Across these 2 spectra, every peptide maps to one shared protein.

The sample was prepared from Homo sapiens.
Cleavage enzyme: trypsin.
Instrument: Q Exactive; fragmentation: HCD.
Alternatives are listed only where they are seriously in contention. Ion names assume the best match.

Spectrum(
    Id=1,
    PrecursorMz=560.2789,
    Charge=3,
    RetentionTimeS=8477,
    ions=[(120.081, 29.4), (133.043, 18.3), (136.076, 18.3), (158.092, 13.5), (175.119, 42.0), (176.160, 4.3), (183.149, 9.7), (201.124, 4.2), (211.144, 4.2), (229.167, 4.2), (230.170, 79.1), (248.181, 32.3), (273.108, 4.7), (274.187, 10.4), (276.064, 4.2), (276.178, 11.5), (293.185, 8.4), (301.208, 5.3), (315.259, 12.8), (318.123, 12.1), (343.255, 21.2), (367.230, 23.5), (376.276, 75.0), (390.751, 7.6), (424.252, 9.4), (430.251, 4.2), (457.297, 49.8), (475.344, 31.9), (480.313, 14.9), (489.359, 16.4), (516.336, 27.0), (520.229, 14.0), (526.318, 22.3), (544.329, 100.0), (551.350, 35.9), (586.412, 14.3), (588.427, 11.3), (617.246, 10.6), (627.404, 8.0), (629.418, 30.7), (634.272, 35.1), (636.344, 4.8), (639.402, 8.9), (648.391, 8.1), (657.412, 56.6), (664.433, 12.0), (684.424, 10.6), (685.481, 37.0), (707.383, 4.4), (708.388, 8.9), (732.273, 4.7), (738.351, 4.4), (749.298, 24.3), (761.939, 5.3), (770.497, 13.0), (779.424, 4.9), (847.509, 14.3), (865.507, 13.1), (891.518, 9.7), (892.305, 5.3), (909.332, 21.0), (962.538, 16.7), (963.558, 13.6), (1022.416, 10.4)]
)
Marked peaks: 175.119 y1, 520.229 y4, 634.272 y5, 749.298 y6, 909.332 y7, 1022.416 y8, 343.255 b1, 457.297 b2, 544.329 b3, 657.412 b4, 770.497 b5, 158.092 y1-NH3, 318.123 y2-NH3, 617.246 y5-NH3, 732.273 y6-NH3, 892.305 y7-NH3, 526.318 b3-H2O, 639.402 b4-H2O, 315.259 a1, 516.336 a3, 629.418 a4, 201.124 internal SL, 276.064 internal C[Carbamidomethyl]D, 133.043 immonium C(cam), 230.170 whole tag
Plausible peptides: {"[TMT6plex]-LNSLLC[Carbamidomethyl]DNGQC[Carbamidomethyl]R": "99%"}

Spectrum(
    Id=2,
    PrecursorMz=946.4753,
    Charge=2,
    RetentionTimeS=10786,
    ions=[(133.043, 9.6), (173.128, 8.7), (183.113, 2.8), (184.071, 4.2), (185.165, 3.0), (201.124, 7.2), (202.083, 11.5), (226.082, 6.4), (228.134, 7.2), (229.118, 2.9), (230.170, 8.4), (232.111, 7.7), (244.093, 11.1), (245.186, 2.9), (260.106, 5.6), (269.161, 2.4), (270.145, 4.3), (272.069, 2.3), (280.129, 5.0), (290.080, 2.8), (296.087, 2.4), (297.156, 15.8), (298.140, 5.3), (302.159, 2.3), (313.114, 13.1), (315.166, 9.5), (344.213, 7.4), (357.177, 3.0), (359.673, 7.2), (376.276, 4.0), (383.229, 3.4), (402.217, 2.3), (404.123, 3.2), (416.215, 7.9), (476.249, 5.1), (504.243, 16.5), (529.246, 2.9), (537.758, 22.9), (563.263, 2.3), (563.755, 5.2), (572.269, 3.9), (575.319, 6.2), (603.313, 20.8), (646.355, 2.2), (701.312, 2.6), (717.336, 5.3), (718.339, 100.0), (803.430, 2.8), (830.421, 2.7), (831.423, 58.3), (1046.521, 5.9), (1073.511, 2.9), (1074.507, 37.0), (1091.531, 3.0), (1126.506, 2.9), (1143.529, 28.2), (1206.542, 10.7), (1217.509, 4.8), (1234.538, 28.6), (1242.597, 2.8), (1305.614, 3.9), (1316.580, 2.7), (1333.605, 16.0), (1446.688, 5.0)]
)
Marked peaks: 245.186 y2, 344.213 b1, 504.243 b2, 603.313 b3, 718.339 b4, 831.423 b5, 1074.507 b7, 1234.538 b8, 1333.605 b9, 1446.688 b10, 701.312 b4-NH3, 1217.509 b8-NH3, 1316.580 b9-NH3, 476.249 a2, 575.319 a3, 803.430 a5, 1206.542 a8, 1305.614 a9, 173.128 internal SL-CO, 183.113 internal SL-H2O, 184.071 internal NS-H2O, 201.124 internal SL, 202.083 internal NS, 226.082 internal NE-H2O, 228.134 internal IN, 229.118 internal DI, 232.111 internal C[Carbamidomethyl]V-CO, 244.093 internal NE, 260.106 internal C[Carbamidomethyl]V, 272.069 internal EC[Carbamidomethyl]-H2O, 290.080 internal EC[Carbamidomethyl], 297.156 internal LNS-H2O, 315.166 internal LNS, 357.177 internal INE, 404.123 internal NEC[Carbamidomethyl], 133.043 immonium C(cam), 230.170 whole tag
Plausible peptides: {"[TMT6plex]-NC[Carbamidomethyl]VDINEC[Carbamidomethyl]VLNSLL": "99%"}

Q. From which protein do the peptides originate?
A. Fibrillin-1 (FBN1, P35555).